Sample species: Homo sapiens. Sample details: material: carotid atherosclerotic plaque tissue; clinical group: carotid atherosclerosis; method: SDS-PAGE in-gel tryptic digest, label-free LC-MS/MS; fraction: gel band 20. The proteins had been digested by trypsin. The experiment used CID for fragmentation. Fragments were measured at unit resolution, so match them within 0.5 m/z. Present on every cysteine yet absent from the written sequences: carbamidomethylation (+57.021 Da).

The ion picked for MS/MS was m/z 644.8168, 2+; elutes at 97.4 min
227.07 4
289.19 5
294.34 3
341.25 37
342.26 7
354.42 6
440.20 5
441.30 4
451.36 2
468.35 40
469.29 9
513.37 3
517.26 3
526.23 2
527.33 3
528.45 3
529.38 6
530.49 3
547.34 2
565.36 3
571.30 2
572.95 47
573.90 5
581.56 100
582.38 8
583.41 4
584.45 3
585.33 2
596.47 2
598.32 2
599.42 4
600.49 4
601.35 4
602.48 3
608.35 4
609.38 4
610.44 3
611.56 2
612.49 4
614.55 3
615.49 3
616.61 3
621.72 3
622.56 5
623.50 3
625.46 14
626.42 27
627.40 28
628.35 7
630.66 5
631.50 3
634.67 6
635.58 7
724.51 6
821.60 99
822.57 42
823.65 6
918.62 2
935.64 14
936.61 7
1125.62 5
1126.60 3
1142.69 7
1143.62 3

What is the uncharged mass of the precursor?
Applying (m/z − 1.00728) × 2 yields 1287.619 Da.

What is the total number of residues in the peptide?
Number of residues: 11.

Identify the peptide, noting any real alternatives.
[Formyl]-VPENPPSM[Oxidation]VFK
Confidence in the match: 90%

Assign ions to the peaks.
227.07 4 ?
289.19 5 ?
294.34 3 y2
341.25 37 ?
342.26 7 ?
354.42 6 b3
440.20 5 ?
441.30 4 ?
451.36 2 b4-NH3
468.35 40 b4
469.29 9 b4 13C
513.37 3 ?
517.26 3 ?
526.23 2 ?
527.33 3 ?
528.45 3 ?
529.38 6 ?
530.49 3 ?
547.34 2 b5-H2O
565.36 3 b5
571.30 2 ?
572.95 47 ?
573.90 5 ?
581.56 100 y10++
582.38 8 ?
583.41 4 ?
584.45 3 ?
585.33 2 ?
596.47 2 ?
598.32 2 ?
599.42 4 ?
600.49 4 ?
601.35 4 ?
602.48 3 ?
608.35 4 ?
609.38 4 y5-H2O
610.44 3 ?
611.56 2 ?
612.49 4 ?
614.55 3 ?
615.49 3 ?
616.61 3 ?
621.72 3 ?
622.56 5 ?
623.50 3 ?
625.46 14 ?
626.42 27 ?
627.40 28 y5
628.35 7 y5 13C
630.66 5 ?
631.50 3 ?
634.67 6 ?
635.58 7 ?
724.51 6 y6
821.60 99 y7
822.57 42 y7 13C
823.65 6 ?
918.62 2 y8-NH3
935.64 14 y8
936.61 7 y8 13C
1125.62 5 b10-NH3
1126.60 3 b10-NH3 13C
1142.69 7 b10
1143.62 3 ?

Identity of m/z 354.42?
Identity of m/z 354.42: b3 - the first 3 residues (VPE), charge 1+.